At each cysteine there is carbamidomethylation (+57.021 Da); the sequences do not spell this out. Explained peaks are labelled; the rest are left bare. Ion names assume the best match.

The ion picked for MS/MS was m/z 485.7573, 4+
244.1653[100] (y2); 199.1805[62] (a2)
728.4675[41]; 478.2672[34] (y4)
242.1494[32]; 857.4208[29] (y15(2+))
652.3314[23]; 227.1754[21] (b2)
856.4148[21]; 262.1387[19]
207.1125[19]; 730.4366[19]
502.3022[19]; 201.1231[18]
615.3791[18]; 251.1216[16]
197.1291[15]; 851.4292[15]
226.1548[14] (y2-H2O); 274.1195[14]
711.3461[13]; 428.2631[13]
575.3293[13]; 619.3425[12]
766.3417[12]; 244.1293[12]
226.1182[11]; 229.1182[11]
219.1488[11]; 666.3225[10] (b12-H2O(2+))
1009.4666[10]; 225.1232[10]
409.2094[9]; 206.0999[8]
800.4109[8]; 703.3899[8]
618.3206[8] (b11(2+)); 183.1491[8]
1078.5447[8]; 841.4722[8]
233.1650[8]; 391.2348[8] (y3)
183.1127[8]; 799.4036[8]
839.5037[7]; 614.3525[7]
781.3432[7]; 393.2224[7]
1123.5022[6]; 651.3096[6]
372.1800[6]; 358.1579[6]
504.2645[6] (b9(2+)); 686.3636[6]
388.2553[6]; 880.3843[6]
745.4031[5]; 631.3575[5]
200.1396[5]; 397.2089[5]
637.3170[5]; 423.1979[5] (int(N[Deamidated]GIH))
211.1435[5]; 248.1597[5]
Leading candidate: IIDKN[Deamidated]GIHDLDNISFPK
Confidence: favoured, 75%
Other candidates: none found

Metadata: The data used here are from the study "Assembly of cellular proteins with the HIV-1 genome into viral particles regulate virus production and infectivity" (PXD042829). Sampled organism(s): Homo sapiens. Sample details: strain: SupT1; material: whole-cell lysate; dataset: whole-cell proteome. Protease: trypsin. Instrument: Q Exactive. Multiply charged fragments may be listed at their singly charged m/z, since the data were charge-deconvoluted.